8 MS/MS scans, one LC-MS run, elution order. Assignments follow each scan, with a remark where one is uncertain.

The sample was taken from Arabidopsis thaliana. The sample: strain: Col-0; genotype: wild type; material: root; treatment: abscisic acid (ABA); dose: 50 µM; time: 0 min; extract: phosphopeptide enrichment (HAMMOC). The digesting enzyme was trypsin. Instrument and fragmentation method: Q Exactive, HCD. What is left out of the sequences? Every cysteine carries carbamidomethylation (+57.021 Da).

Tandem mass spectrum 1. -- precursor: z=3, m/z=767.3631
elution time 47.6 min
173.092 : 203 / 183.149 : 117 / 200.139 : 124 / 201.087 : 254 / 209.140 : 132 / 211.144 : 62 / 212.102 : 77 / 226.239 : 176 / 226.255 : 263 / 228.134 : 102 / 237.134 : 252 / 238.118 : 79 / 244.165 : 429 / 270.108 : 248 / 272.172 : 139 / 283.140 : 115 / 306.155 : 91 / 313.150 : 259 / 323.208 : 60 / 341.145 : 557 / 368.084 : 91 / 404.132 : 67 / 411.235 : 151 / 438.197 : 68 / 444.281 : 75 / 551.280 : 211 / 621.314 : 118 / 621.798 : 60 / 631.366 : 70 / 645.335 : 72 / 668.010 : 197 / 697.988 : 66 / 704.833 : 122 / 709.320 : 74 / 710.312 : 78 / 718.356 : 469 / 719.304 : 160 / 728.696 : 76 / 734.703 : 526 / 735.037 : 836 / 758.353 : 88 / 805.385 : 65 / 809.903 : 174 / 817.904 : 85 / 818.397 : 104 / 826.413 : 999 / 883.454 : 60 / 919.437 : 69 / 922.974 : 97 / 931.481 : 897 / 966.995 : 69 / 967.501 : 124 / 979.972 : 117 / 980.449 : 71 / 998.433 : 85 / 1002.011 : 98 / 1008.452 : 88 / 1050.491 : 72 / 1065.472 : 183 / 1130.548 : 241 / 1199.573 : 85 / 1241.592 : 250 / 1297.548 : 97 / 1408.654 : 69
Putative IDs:
1. AES[Phospho]APIPNAKPEGPDDHHIPK | 0.90
Marked peaks: 173.092 a2; 183.149 internal-PI-CO; 200.139 internal-AK; 201.087 b2; 211.144 internal-PI; 212.102 internal-PN; 244.165 y2; 270.108 b3-H3PO4; 283.140 internal-PNA; 341.145 b4-H3PO4; 368.084 b3; 411.235 internal-PNAK; 438.197 b5-H3PO4; 551.280 b6-H3PO4; 631.366 y5; 734.703 prec-H3PO4³⁺; 735.037 prec-H3PO4³⁺+i; 817.904 y15-NH3²⁺; 826.413 y15²⁺; 922.974 y17-NH3²⁺; 931.481 y17²⁺; 966.995 y18²⁺; 967.501 y18²⁺+i; 979.972 b19-H3PO4²⁺; 1050.491 y19²⁺; 1241.592 y11

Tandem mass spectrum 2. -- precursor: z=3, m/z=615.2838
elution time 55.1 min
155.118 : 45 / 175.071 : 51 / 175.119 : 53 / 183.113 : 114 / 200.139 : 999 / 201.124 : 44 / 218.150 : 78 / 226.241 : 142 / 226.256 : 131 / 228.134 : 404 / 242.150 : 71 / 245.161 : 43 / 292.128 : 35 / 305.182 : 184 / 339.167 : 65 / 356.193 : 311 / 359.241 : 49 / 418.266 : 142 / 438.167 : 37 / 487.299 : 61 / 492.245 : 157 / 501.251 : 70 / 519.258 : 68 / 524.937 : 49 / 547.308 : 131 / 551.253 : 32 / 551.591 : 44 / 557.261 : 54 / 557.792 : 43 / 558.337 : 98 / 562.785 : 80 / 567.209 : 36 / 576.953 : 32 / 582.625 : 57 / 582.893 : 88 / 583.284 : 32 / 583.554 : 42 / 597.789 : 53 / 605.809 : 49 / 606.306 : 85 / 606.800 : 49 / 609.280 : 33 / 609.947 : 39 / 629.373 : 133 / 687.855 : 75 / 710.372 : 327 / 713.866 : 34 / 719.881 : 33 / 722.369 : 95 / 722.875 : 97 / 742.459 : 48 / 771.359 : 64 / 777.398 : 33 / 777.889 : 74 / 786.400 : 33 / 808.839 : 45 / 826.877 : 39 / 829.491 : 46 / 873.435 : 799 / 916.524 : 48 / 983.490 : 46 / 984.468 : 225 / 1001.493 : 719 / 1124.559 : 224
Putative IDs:
1. SSQS[Phospho]FSSHSSLAAQAIR | 0.80
2. other | 0.20
Marked peaks: 175.071 b2; 175.119 y1; 359.241 y3; 487.299 y4; 557.261 y15³⁺; 558.337 y5; 582.625 prec-H3PO4³⁺; 605.809 y12-NH3²⁺; 609.280 prec-H2O³⁺; 629.373 y6; 687.855 y13²⁺; 722.369 y14-H3PO4²⁺; 722.875 y14-H3PO4²⁺+i; 742.459 y7; 771.359 y14²⁺; 786.400 y15-H3PO4²⁺; 826.877 y15-NH3²⁺; 829.491 y8; 916.524 y9
Looks chimeric with: NLQYYEISAK (2+, m/z 614.82): 218.150 y2; 228.134 b2; 305.182 y3; 356.193 b3; 418.266 y4; 519.258 b4; 547.308 y5; 710.372 y6; 873.435 y7; 1001.493 y8

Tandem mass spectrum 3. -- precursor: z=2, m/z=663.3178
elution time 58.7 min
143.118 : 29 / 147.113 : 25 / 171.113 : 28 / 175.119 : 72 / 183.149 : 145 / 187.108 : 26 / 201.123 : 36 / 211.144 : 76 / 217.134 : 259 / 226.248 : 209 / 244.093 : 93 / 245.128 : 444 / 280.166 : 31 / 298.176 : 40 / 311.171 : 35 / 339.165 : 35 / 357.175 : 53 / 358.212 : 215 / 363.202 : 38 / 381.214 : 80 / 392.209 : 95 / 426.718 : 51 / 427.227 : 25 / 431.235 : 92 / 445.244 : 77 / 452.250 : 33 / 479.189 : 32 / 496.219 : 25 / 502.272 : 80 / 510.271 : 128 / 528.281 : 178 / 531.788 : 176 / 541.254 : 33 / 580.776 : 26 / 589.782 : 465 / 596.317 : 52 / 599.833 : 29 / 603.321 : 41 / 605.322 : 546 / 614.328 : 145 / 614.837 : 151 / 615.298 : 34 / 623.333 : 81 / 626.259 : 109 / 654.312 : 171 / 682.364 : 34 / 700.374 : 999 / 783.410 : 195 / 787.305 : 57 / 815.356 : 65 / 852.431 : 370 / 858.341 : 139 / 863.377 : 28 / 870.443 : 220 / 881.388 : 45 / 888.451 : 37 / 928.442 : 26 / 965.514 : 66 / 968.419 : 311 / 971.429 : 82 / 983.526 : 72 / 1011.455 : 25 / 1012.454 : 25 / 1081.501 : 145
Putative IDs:
1. FPIST[Phospho]PTAGAQR | 0.99
Marked peaks: 175.119 y1; 183.149 internal-PI-CO; 201.123 internal-IS; 211.144 internal-PI; 217.134 a2; 245.128 b2; 280.166 internal-PIS-H2O; 298.176 internal-PIS; 358.212 b3; 392.209 y8-H3PO4²⁺; 431.235 y4; 445.244 b4; 479.189 internal-PIST[Phospho]; 502.272 y5; 528.281 b5-H3PO4; 541.254 y10²⁺; 580.776 y11-H2O²⁺; 589.782 y11²⁺; 603.321 y6; 614.328 prec-H3PO4²⁺; 626.259 b5; 654.312 prec-H2O²⁺; 682.364 y7-H2O; 700.374 y7; 783.410 y8-H3PO4; 863.377 y8-H2O; 870.443 y9-H3PO4; 881.388 y8; 968.419 y9; 983.526 y10-H3PO4; 1081.501 y10

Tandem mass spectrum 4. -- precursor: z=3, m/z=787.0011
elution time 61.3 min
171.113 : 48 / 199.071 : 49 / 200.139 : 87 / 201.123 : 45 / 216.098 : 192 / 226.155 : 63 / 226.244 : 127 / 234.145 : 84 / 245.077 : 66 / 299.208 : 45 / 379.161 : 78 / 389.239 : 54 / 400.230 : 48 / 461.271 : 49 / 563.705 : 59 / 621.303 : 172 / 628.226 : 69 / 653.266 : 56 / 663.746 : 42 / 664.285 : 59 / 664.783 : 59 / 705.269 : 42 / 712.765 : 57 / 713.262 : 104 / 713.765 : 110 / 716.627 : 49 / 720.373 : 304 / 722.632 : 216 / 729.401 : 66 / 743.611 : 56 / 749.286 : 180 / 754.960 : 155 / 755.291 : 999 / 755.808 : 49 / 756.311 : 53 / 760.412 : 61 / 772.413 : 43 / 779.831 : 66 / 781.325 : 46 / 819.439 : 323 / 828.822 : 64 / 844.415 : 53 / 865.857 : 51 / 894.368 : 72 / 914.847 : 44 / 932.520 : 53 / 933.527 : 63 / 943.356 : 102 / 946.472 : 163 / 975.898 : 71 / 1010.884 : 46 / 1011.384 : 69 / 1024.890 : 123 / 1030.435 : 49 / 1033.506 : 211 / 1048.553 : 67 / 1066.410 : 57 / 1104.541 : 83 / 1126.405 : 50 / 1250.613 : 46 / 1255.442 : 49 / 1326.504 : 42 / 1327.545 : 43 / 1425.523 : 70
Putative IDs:
1. S[Phospho]RSEINDEDEASGEEELLEK | 0.60
2. SRS[Phospho]EINDEDEASGEEELLEK | 0.25
The fragments leave the site open.
Marked peaks (best match): 389.239 y3; 563.705 b9²⁺; 628.226 b10²⁺; 653.266 b5; 663.746 b11²⁺; 760.412 y6; 781.325 prec-NH3³⁺; 946.472 y8; 1011.384 b8; 1033.506 y9; 1104.541 y10; 1126.405 b9; 1255.442 b10

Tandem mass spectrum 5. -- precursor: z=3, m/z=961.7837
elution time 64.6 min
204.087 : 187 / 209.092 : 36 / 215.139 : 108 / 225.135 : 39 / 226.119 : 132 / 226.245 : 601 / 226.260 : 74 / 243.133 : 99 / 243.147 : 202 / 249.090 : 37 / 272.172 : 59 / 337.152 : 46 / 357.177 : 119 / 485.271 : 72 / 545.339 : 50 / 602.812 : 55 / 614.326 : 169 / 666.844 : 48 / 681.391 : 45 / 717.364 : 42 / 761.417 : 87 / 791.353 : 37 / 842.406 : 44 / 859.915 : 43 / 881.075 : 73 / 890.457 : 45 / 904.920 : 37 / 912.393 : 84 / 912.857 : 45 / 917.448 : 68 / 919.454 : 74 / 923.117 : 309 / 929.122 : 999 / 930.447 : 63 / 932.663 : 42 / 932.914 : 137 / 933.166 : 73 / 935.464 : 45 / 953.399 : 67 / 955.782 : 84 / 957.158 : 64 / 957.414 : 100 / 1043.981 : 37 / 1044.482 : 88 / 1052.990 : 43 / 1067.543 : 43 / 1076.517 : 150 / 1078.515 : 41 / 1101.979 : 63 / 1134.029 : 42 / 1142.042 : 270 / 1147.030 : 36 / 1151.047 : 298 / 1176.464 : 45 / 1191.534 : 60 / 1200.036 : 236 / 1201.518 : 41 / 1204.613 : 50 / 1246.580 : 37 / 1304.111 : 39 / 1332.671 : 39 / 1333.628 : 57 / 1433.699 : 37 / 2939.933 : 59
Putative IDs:
1. LENKPVGEEASS[Phospho]ETQKDAESELSVAR | 0.45
2. LENKPVGEEAS[Phospho]SETQKDAESELSVAR | 0.45
The fragments leave the site open.
Marked peaks (best match): 215.139 a2; 243.133 b2; 243.147 internal-NK; 357.177 b3; 485.271 b4; 545.339 y5; 602.812 y11²⁺; 666.844 y12²⁺; 681.391 b6; 717.364 y13²⁺; 761.417 y7; 859.915 y16-H3PO4²⁺; 881.075 y24³⁺; 890.457 y8; 929.122 prec-H3PO4³⁺; 953.399 b17-NH3²⁺; 955.782 prec-H2O³⁺; 1052.990 y20-H3PO4²⁺; 1067.543 b10; 1076.517 y10; 1101.979 y20²⁺; 1151.047 y22-H3PO4²⁺; 1191.534 y22-NH3²⁺; 1200.036 y22²⁺; 1204.613 y11; 1332.671 y12

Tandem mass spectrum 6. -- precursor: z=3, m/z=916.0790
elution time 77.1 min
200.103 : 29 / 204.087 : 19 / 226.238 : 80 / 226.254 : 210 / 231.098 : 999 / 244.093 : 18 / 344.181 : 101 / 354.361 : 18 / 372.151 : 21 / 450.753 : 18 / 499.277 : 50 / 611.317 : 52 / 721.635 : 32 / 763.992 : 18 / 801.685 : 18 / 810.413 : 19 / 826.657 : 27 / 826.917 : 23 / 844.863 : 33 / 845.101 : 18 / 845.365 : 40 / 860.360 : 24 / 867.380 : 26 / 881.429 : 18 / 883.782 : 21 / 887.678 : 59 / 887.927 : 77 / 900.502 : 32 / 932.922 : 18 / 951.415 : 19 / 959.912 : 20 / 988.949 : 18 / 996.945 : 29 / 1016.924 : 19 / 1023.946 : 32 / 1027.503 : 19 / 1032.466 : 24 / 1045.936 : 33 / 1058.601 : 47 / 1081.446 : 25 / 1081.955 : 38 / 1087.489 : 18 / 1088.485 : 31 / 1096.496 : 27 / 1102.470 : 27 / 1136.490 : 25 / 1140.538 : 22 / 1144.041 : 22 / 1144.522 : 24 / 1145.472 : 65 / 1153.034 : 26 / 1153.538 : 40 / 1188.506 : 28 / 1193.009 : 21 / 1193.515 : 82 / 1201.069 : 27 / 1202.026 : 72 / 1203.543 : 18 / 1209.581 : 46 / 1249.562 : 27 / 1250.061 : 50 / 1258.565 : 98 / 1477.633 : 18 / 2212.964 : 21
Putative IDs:
1. QAPGSGPSKPT[Phospho]IETEGDADNEQILPD | 0.45
2. QAPGS[Phospho]GPSKPTIETEGDADNEQILPD | 0.25
3. QAPGSGPSKPTIET[Phospho]EGDADNEQILPD | 0.10
4. QAPGSGPS[Phospho]KPTIETEGDADNEQILPD | 0.10
The fragments leave the site open.
Marked peaks (best match): 200.103 b2; 231.098 y2; 244.093 internal-NE; 344.181 y3; 372.151 internal-NEQ; 810.413 b9; 959.912 b19²⁺; 1016.924 b20²⁺; 1023.946 y18-H2O²⁺; 1032.466 b21-H3PO4²⁺; 1081.446 b21²⁺; 1081.955 b21²⁺+i; 1088.485 b11; 1096.496 b22-H3PO4²⁺; 1136.490 b22-H2O²⁺; 1144.522 y21-H2O²⁺; 1145.472 b22²⁺; 1153.034 b23-H3PO4²⁺; 1153.538 b23-H3PO4²⁺+i; 1188.506 y22-NH3²⁺; 1193.009 b23-H2O²⁺; 1193.515 b23-NH3²⁺; 1202.026 b23²⁺; 1209.581 b24-H3PO4²⁺; 1249.562 b24-H2O²⁺; 1250.061 b24-NH3²⁺; 1258.565 b24²⁺

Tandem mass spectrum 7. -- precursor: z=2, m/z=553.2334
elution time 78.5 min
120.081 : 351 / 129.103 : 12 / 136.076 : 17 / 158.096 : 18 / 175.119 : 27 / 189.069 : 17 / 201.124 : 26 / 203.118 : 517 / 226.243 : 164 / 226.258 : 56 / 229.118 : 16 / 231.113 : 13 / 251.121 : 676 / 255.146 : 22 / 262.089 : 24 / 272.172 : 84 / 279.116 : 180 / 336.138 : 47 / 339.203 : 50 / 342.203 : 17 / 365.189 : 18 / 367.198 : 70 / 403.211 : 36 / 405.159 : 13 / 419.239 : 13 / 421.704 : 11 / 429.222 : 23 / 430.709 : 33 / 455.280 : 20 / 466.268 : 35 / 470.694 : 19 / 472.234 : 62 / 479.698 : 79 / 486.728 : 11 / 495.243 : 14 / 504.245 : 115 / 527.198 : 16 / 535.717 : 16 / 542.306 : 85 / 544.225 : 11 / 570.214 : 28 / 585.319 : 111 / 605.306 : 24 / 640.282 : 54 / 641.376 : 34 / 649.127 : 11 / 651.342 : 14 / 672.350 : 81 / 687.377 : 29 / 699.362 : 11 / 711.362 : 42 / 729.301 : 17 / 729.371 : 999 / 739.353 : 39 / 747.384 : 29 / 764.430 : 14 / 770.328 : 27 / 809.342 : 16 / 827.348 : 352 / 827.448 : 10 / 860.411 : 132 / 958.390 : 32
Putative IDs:
1. FMGSLS[Phospho]MPR | 0.99
Marked peaks: 120.081 Imm-F; 175.119 y1; 189.069 internal-MG; 201.124 internal-SL; 251.121 a2; 255.146 y2-NH3; 272.172 y2; 279.116 b2; 336.138 b3; 365.189 y7-H3PO4²⁺; 403.211 y3; 405.159 b4-H2O; 430.709 y8-H3PO4²⁺; 470.694 y8-H2O²⁺; 472.234 y4-H3PO4; 479.698 y8²⁺; 504.245 prec-H3PO4²⁺; 544.225 prec-H2O²⁺; 570.214 y4; 585.319 y5-H3PO4; 672.350 y6-H3PO4; 729.371 y7-H3PO4; 770.328 y6; 809.342 y7-H2O; 827.348 y7; 860.411 y8-H3PO4; 958.390 y8

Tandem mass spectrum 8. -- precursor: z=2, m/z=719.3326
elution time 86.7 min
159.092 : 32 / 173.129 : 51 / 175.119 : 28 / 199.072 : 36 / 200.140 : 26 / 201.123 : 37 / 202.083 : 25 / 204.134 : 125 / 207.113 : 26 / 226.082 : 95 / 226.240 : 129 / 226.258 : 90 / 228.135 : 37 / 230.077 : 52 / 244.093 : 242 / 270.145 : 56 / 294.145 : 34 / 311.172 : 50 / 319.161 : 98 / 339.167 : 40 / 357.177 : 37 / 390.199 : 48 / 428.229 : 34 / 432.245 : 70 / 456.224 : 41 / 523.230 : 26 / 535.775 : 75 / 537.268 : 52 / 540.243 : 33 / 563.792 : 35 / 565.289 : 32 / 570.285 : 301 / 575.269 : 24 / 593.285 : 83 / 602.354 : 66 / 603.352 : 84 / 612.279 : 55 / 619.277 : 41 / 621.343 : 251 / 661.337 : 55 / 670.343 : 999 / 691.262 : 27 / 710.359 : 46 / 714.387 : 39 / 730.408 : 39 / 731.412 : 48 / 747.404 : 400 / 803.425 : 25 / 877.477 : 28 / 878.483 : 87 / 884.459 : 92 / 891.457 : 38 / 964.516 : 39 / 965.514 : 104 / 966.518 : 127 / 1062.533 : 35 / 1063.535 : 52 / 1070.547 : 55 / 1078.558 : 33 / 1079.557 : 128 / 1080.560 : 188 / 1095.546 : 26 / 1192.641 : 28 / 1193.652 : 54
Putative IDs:
1. SLS[Phospho]WHPIFGGEK | 0.98
Marked peaks: 159.092 Imm-W; 173.129 a2; 201.123 b2; 270.145 b3-H3PO4; 390.199 y4; 456.224 b4-H3PO4; 535.775 y9²⁺; 537.268 y5; 570.285 y10-H3PO4²⁺; 593.285 b5-H3PO4; 619.277 y10²⁺; 670.343 prec-H3PO4²⁺; 691.262 b5; 747.404 y7; 803.425 b7-H3PO4; 884.459 y8; 1070.547 y9
Looks chimeric with: ENINSFQGLLDGK (2+, m/z 717.86): 204.134 y2; 244.093 b2; 319.161 y3; 357.177 b3; 432.245 y4; 602.354 y6; 730.408 y7; 877.477 y8; 964.516 y9; 1078.558 y10